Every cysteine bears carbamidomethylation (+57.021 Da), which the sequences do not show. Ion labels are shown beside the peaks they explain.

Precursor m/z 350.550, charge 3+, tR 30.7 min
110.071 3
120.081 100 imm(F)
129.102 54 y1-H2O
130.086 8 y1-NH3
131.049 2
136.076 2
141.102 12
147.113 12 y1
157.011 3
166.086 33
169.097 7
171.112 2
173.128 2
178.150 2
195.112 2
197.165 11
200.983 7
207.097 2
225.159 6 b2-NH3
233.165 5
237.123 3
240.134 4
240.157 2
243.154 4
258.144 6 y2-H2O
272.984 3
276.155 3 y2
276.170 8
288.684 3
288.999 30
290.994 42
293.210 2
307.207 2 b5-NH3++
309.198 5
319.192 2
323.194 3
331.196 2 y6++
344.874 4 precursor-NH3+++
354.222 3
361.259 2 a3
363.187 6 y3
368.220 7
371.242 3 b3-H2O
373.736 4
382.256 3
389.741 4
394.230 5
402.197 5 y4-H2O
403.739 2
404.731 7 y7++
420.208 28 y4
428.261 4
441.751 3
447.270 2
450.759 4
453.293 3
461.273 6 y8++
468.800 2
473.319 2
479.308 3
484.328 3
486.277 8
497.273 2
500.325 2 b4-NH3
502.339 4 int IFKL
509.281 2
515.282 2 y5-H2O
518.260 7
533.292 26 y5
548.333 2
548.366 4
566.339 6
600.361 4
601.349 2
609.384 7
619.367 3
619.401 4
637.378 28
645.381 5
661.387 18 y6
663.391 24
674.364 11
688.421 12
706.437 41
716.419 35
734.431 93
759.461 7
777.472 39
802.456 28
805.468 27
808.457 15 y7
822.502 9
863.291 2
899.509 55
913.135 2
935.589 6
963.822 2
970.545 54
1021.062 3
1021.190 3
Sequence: KIFKLGSEK
How sure: near certain
PTMs: none
Explained intensity: 29%
Backbone bonds with an ion: 8 of 8
From protein: STE20-like serine/threonine-protein kinase (SLK, Q9H2G2)
Precursor neutral mass: 1048.628 Da
Order not fixed by the main ion series: none

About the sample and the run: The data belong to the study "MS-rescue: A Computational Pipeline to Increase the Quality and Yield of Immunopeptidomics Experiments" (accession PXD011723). Species: Homo sapiens. Sample details: strain: Jurkat; material: cells; health: T-cell acute lymphoblastic leukemia; treatment: lysis with Triton X-100; dose: 0.113% (w/v); detergent concentration: high relative to critical micelle concentration; extract: HLA class I immunoprecipitation (W6/32); fraction: pooled odd fractions. Keep in mind that nobody digested this sample with a protease before measuring it. Measured on Orbitrap Fusion Lumos.